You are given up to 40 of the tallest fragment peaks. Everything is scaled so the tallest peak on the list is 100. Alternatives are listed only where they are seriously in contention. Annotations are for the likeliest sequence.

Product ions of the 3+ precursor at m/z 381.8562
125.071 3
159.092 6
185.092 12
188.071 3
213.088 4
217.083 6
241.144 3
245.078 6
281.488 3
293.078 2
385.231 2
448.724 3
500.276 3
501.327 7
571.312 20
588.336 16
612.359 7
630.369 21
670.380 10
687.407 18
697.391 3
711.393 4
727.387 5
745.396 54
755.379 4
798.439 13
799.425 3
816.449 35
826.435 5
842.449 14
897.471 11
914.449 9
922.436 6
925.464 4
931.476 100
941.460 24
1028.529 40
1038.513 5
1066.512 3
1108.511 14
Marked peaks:
y4	588.34
y5 +V	687.41
y6 +E	816.45
y7 +D	931.48
y8 +P	1028.53
b2 +DP	213.09
y3-NH3	500.28
y4-NH3	571.31
y5-NH3	670.38
y6-H2O	798.44
y6-NH3	799.43
y7-NH3	914.45
b8-NH3	922.44
a2	185.09
internal DE-CO	217.08
internal DE	245.08
imm(W)	159.09
Putative IDs:
- DPDEVARRW (0.99)
Modifications: none
Calculated monoisotopic mass: 1142.5469 Da
Share of listed intensity explained: 60%
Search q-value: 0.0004
Measured neutral mass: 1142.547 Da
Order taken from the database: A6-W9

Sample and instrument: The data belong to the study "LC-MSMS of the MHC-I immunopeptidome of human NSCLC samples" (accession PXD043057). The sample comes from Homo sapiens. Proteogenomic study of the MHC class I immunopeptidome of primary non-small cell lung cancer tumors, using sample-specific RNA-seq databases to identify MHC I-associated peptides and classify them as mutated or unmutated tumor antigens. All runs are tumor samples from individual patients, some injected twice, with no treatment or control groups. Recorded for this sample: material: lung tumor tissue; clinical group: non-small cell lung carcinoma; extract: MHC class I immunoprecipitation (W6/32), eluted peptides. Protease digestion: not performed. Instrument = orbitrap.